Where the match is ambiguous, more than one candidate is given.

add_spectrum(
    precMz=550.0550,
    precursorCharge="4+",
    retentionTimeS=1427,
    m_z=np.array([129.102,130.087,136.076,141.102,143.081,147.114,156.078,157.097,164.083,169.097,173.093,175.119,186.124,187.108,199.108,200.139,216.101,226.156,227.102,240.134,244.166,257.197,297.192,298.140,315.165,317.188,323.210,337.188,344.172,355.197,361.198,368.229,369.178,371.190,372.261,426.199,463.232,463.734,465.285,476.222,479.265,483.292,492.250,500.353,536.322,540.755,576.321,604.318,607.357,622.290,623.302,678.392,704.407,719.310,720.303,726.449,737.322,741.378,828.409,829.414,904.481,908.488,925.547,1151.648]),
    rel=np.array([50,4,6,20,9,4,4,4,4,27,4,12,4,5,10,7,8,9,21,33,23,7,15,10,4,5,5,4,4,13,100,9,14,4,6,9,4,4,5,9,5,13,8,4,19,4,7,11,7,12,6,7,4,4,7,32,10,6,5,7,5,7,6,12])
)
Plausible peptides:
1) AAPAKPAAPAAEPEAQPEKKPK - 0.99
Formula: C98H161N27O30; Error: +0.3 ppm; Explained intensity: 47%; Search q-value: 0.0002; Protein match: Elongation factor 1-gamma 1 (ALT_0895, A0AAN5YPZ5); Protein positions: 230-251; Observed mass: 2196.191 Da
Matched peaks: 129.102 = y(1)-H2O+, 240.134 = b(3)+, 726.449 = y(6)+, 244.166 = y(2)+, 536.322 = b(6)+, 297.192 = int. PAK, 369.178 = int. PAAE, 355.197 = int. PEK, 483.292 = int. PEKK, 1151.648 = y(10)+, 298.140 = int. AEP, 226.156 = y(2)-H2O+, 426.199 = int. PEAQ, 368.229 = int. APAK, 143.081 = b(2)+, 607.357 = b(7)+, 576.321 = y(10)++, 678.392 = b(8)+, 372.261 = y(3)+, 925.547 = y(8)+, 465.285 = int. PAKPA, 904.481 = b(19)-H2O++, 479.265 = int. PAAPAA, 147.114 = y(1)+, 500.353 = y(4)+, 337.188 = int. PAAP, 130.087 = y(1)-NH3+

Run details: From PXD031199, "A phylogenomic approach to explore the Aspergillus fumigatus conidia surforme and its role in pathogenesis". Conditions of this sample: material: conidial surface peptides (trypsin shaving); medium: potato dextrose agar. The digest was prepared with trypsin. Analysis was carried out on Q Exactive HF.